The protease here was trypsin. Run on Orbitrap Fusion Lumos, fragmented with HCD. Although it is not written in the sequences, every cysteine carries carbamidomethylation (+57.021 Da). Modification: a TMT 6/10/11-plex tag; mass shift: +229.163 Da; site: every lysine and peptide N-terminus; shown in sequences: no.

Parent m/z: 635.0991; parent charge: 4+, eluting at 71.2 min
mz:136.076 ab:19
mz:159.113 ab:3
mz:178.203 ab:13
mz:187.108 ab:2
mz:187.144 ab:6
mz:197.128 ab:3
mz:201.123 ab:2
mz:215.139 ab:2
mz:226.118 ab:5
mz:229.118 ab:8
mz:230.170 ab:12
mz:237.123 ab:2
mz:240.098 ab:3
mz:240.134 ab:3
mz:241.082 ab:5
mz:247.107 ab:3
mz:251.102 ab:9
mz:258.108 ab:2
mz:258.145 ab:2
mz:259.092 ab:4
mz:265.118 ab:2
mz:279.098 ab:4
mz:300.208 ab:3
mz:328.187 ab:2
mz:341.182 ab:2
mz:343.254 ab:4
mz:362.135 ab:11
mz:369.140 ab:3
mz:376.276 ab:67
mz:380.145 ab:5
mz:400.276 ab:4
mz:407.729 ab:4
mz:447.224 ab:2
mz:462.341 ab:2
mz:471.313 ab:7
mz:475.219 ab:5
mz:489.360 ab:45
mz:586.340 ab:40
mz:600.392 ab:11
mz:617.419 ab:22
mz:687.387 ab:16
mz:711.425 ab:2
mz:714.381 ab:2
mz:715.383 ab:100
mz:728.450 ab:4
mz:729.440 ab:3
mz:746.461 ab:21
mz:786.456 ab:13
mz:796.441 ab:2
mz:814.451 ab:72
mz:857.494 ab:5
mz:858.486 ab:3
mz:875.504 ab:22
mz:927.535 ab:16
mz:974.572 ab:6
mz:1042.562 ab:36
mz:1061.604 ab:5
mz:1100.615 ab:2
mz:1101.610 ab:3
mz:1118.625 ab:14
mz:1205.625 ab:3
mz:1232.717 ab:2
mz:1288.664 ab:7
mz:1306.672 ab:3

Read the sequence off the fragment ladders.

Given a precursor m/z of 635.0991 and a charge of 4+, the neutral mass equals 2536.367 Da.

y ladder, starting at 19.018 for water plus a proton, read from the C-terminus:
y1 376.276: +357.258 = K(+229.16)
y2 489.360: +113.084 = L/I
y3 617.419: +128.059 = Q
y4 746.461: +129.042 = E
y5 875.504: +129.043 = E
y6 974.572: +99.068 = V
y7 1061.604: +87.032 = S
y8 1118.625: +57.021 = G
How far from the last y ion to MH+? 1418.75 = unidentified residues

Series: b; read from: N-terminus; start: a proton (1.007):
b1 343.254: +342.247 = L/I with the terminal +229.16
b2 400.276: +57.022 = G
b3 471.313: +71.037 = A
b4 586.340: +115.027 = D
b5 715.383: +129.043 = E
b6 814.451: +99.068 = V
b7 927.535: +113.084 = L/I
b8 1042.562: +115.027 = D
b9 1205.625: +163.063 = Y
b10 1306.672: +101.047 = T

The complement of y 1118.625 lies 113.08 from b 1306.672: L/I

The matching sequence is LGADEVIDYTLGSVEEQLK, which has a calculated mass of 2536.368 Da. The steps do not tell L from I, so the letters chosen there are not shown by the ladders.

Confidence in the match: 0.99
Assigned peaks: 376.276 (y1) | 489.360 (y2) | 617.419 (y3) | 746.461 (y4) | 875.504 (y5) | 974.572 (y6) | 1061.604 (y7) | 1118.625 (y8) | 343.254 (b1) | 400.276 (b2) | 471.313 (b3) | 586.340 (b4) | 715.383 (b5) | 814.451 (b6) | 927.535 (b7) | 1042.562 (b8) | 1205.625 (b9) | 1306.672 (b10) | 600.392 (y3-17) | 728.450 (y4-18) | 729.440 (y4-17) | 857.494 (y5-18) | 1100.615 (y8-18) | 796.441 (b6-18) | 1288.664 (b10-18) | 687.387 (a5) | 786.456 (a6) | 159.113 (int(SV-28)) | 187.108 (int(SV)) | 187.144 (int(TL-28)) | 197.128 (int(TL-18)) | 201.123 (int(EV-28)) | 215.139 (int(TL)) | 229.118 (int(EV)) | 237.123 (int(YT-28)) | 240.098 (int(EQ-18)) | 240.134 (int(LGS-18)) | 241.082 (int(EE-18)) | 247.107 (int(YT-18)) | 251.102 (int(DY-28)) | 258.108 (int(EQ)) | 258.145 (int(LGS)) | 259.092 (int(EE)) | 265.118 (int(YT)) | 279.098 (int(DY)) | 328.187 (int(VID)) | 362.135 (int(DYT-18)) | 380.145 (int(DYT)) | 136.076 (Imm-Y) | 230.170 (intact tag) | 1101.610 (y8-18 isotope)